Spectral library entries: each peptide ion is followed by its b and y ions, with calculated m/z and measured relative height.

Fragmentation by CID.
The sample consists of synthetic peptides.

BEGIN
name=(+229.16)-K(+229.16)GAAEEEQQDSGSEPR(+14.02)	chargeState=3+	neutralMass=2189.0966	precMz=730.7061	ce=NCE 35
m/z | intensidad | asignación
286.19 | 380 | y2
358.25 | 40 | b3 2+
393.77 | 60 | b4 2+
415.23 | 20 | y3
445.20 | 10 | y8 2+
458.29 | 170 | b5 2+
502.26 | 20 | y4
509.23 | 70 | y9 2+
522.81 | 240 | b6 2+
559.28 | 80 | y5
573.75 | 70 | y10 2+
587.43 | 250 | b1
638.28 | 40 | y11 2+
644.45 | 30 | b2
646.32 | 400 | y6
651.36 | 340 | b8 2+
702.80 | 30 | y12 2+
715.49 | 280 | b3
761.34 | 150 | y7
772.90 | 839 | b10 2+
773.83 | 240 | y14 2+
786.52 | 30 | b4
816.42 | 120 | b11 2+
844.93 | 130 | b12 2+
888.44 | 110 | b13 2+
889.40 | 130 | y8
915.57 | 50 | b5
952.97 | 999 | b14 2+
1001.49 | 40 | b15 2+
1017.46 | 270 | y9
1044.61 | 60 | b6
1146.50 | 50 | y10
1173.65 | 80 | b7
1275.54 | 40 | y11
1301.71 | 30 | b8
1404.59 | 10 | y12
1475.62 | 10 | y13
END

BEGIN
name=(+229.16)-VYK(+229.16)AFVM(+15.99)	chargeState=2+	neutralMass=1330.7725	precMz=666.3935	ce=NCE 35
m/z | intensidad | asignación
329.24 | 70 | b1
460.80 | 80 | b4 2+
483.23 | 40 | y4
492.30 | 30 | b2
502.28 | 20 | y6 2+
534.34 | 250 | b5 2+
583.87 | 999 | b6 2+
840.49 | 20 | y5
849.56 | 20 | b3
920.60 | 30 | b4
1003.55 | 60 | y6
1067.67 | 30 | b5
1166.73 | 20 | b6
END

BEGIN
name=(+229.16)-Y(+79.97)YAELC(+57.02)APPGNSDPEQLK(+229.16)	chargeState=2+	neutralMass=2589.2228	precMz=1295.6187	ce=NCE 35
m/z | intensidad | asignación
376.28 | 50 | y1
473.20 | 60 | b1
489.36 | 40 | y2
608.82 | 10 | y9 2+
617.42 | 60 | y3
636.26 | 40 | b2
707.30 | 70 | b3
836.34 | 160 | b4
843.51 | 999 | y5
942.47 | 10 | y15 2+
949.43 | 190 | b5
958.54 | 60 | y6
1045.57 | 80 | y7
1059.52 | 20 | y17 2+
1109.46 | 200 | b6
1159.62 | 50 | y8
1180.49 | 629 | b7
1216.64 | 170 | y9
1277.55 | 50 | b8
1313.69 | 60 | y10
1374.60 | 20 | b9
1410.74 | 509 | y11
1431.62 | 10 | b10
1481.78 | 70 | y12
1545.66 | 40 | b11
1632.70 | 10 | b12
1641.81 | 60 | y13
1747.72 | 240 | b13
1754.89 | 30 | y14
END

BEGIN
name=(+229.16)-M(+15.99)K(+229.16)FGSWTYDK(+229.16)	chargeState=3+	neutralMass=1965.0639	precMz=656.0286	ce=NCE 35
m/z | intensidad | asignación
376.28 | 999 | y1
606.34 | 333 | b6 2+
755.41 | 333 | y4
795.90 | 999 | b9 2+
END

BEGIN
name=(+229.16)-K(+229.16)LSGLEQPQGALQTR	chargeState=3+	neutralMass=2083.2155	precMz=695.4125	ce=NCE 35
m/z | intensidad | asignación
259.16 | 20 | y4 2+
276.17 | 20 | y2
294.68 | 40 | y5 2+
350.76 | 40 | b2 2+
387.22 | 10 | y7 2+
394.28 | 110 | b3 2+
404.23 | 40 | y3
422.79 | 150 | b4 2+
435.74 | 190 | y8 2+
479.33 | 190 | b5 2+
499.77 | 40 | y9 2+
517.31 | 80 | y4
543.85 | 859 | b6 2+
564.29 | 110 | y10 2+
587.43 | 80 | b1
588.35 | 70 | y5
607.88 | 999 | b7 2+
620.84 | 50 | y11 2+
645.37 | 300 | y6
649.35 | 20 | y12 2+
656.41 | 30 | b8 2+
700.51 | 10 | b2
720.43 | 190 | b9 2+
748.95 | 90 | b10 2+
773.43 | 110 | y7
784.46 | 190 | b11 2+
787.54 | 20 | b3
841.01 | 40 | b12 2+
844.57 | 30 | b4
870.48 | 999 | y8
905.04 | 80 | b13 2+
955.56 | 150 | b14 2+
957.65 | 90 | b5
998.54 | 170 | y9
1086.69 | 130 | b6
1127.58 | 60 | y10
1214.75 | 130 | b7
1297.69 | 30 | y12
1384.72 | 20 | y13
1497.80 | 20 | y14
END

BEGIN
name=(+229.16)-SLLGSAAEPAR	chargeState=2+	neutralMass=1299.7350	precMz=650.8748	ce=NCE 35
m/z | intensidad | asignación
317.20 | 140 | b1
343.21 | 649 | y3
379.69 | 10 | y8 2+
430.29 | 270 | b2
472.25 | 30 | y4
543.29 | 350 | y5
600.39 | 100 | b4
614.33 | 80 | y6
687.42 | 110 | b5
701.36 | 70 | y7
758.46 | 519 | b6
829.50 | 200 | b7
871.46 | 250 | y9
958.54 | 999 | b8
984.55 | 140 | y10
1055.59 | 10 | b9
1126.63 | 110 | b10
END

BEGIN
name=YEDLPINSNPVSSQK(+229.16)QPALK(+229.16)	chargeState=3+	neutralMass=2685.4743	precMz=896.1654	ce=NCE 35
m/z | intensidad | asignación
293.11 | 20 | b2
376.28 | 70 | y1
408.14 | 130 | b3
489.36 | 30 | y2
521.22 | 40 | b4
560.40 | 10 | y3
571.89 | 50 | y6 2+
618.28 | 30 | b5
635.92 | 40 | y7 2+
657.45 | 270 | y4
679.43 | 90 | y8 2+
722.95 | 899 | y9 2+
731.36 | 30 | b6
772.48 | 30 | y10 2+
785.51 | 60 | y5
821.01 | 509 | y11 2+
845.40 | 60 | b7
878.03 | 260 | y12 2+
921.55 | 210 | y13 2+
932.44 | 20 | b8
951.49 | 20 | b15 2+
978.57 | 250 | y14 2+
1015.52 | 100 | b16 2+
1035.11 | 20 | y15 2+
1046.48 | 30 | b9
1064.05 | 10 | b17 2+
1083.64 | 999 | y16 2+
1099.57 | 20 | b18 2+
1140.18 | 20 | y17 2+
1416.66 | 10 | b13
1544.72 | 10 | b14
END

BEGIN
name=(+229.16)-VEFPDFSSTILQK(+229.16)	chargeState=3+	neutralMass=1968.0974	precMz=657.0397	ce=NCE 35
m/z | intensidad | asignación
309.21 | 54 | y3 2+
365.75 | 18 | y4 2+
376.28 | 571 | y1
416.28 | 18 | y5 2+
458.28 | 18 | b2
503.31 | 54 | y7 2+
504.33 | 928 | y2
605.35 | 125 | b3
617.42 | 999 | y3
634.36 | 36 | y9 2+
730.50 | 107 | y4
817.43 | 89 | b5
831.55 | 18 | y5
918.58 | 18 | y6
964.50 | 107 | b6
1051.53 | 54 | b7
1138.56 | 36 | b8
1239.61 | 36 | b9
1352.69 | 36 | b10
END

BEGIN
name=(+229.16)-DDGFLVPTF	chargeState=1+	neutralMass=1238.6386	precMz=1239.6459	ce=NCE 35
m/z | intensidad | asignación
460.22 | 80 | b2
664.31 | 80 | b4
777.40 | 290 | b5
876.47 | 999 | b6
973.52 | 20 | b7
1074.57 | 100 | b8
END